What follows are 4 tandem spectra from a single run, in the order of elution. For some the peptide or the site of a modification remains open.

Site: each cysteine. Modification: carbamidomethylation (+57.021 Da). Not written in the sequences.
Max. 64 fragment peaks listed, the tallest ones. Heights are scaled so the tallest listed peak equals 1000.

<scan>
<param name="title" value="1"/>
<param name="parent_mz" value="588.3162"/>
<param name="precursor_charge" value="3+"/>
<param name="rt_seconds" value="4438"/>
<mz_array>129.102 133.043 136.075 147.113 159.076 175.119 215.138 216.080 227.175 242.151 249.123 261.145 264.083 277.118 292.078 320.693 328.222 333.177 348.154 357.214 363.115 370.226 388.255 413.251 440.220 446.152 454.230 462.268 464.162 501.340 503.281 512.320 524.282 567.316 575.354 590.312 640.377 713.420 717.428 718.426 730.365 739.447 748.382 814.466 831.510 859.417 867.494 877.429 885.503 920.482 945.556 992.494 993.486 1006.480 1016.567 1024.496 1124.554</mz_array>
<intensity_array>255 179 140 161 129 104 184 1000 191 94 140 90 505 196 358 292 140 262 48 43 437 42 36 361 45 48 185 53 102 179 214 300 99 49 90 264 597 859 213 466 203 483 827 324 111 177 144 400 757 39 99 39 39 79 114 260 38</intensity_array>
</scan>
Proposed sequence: NKAVVQVFEGTSGIDAK (high)
Elemental formula: C77H127N21O26
Monoisotopic mass: 1761.9261 Da
Intensity explained: 37%
Species: Caenorhabditis elegans
Matched peaks:
ion	m/z
y1-H2O	129.102
y1	147.113
b6(2+)	320.693
y3	333.177
b7(2+)	370.226
b4	413.251
y5	503.281
b5	512.320
y6	590.312
b6	640.377
b7	739.447
y8	748.382
y9-H2O	859.417
y9	877.429
y10-H2O	1006.480
y10	1024.496
Likely co-fragmented peptide: CMATPDLQIK [z=2] - b2 292.078, b3 363.115, y3 388.255, b4 464.162, y4 501.340, y6 713.420, y7 814.466, y8 885.503

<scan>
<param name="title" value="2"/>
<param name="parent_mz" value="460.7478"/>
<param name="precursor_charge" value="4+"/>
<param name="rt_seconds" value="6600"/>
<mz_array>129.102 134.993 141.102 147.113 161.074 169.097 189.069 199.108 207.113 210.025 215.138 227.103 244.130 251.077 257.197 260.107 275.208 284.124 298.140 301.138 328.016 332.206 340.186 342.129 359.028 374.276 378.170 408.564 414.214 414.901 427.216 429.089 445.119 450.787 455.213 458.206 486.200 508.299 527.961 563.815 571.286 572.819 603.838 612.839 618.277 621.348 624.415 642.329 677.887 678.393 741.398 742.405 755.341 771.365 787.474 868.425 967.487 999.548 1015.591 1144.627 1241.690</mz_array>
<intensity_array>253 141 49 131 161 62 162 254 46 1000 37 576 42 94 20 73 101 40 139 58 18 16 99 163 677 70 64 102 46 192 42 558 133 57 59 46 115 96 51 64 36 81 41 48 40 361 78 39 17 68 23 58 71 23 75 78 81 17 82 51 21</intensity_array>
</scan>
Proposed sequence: GMAPELPEDLYHLVKK (high)
Elemental formula: C84H134N20O24S
Monoisotopic mass: 1838.9601 Da
Intensity explained: 37%
Species: Caenorhabditis elegans
Matched peaks:
ion	m/z
y1-H2O	129.102
y1	147.113
a2	161.074
b2	189.069
y2-H2O	257.197
b3	260.107
y2	275.208
int APE	298.140
int PEL	340.186
int PED	342.129
y3	374.276
int LYH	414.214
y7(2+)	450.787
int LPED	455.213
a5	458.206
b5	486.200
y8(2+)	508.299
y9-H2O(2+)	563.815
y9(2+)	572.819
y10-NH3(2+)	612.839
int PEDLY	618.277
y10(2+)	621.348
y5	624.415
y11(2+)	677.887
y12(2+)	742.405
y6	787.474
y8	1015.591
y9	1144.627
y10	1241.690

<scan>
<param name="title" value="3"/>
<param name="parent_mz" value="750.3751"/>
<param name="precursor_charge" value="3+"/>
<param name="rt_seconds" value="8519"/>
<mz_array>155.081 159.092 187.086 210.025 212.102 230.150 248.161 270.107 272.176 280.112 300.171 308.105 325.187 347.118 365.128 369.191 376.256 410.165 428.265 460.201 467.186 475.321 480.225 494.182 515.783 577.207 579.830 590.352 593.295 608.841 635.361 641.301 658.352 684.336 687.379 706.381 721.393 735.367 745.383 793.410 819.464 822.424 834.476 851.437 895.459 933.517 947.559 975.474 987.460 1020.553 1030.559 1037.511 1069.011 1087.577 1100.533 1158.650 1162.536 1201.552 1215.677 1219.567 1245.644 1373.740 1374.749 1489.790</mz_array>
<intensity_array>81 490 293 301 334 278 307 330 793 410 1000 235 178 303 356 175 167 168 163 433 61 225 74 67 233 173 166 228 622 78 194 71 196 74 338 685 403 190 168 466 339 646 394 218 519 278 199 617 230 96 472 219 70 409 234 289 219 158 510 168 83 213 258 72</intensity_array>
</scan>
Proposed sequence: no peptide assigned

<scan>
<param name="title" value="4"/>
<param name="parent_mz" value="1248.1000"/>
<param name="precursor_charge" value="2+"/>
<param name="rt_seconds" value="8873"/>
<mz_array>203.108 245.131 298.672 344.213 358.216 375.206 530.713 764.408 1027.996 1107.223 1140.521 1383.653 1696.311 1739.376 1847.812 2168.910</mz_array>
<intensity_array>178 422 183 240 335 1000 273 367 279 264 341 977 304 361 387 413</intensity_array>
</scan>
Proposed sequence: MLIYKDIFTDDELSSDSFPMK (fairly high)
Elemental formula: C112H171N23O37S2
Monoisotopic mass: 2494.1648 Da
Intensity explained: 39%
Species: Caenorhabditis elegans
Matched peaks:
ion	m/z
b2	245.131
b3	358.216
y3	375.206
b6	764.408
y10	1140.521

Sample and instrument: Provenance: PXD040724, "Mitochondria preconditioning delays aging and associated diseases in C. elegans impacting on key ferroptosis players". The sample derives from Caenorhabditis elegans. Conditions of this sample: material: whole worms; extract: tryptic digest of worm lysate. The digestion used trypsin. MS instrument: Q Exactive.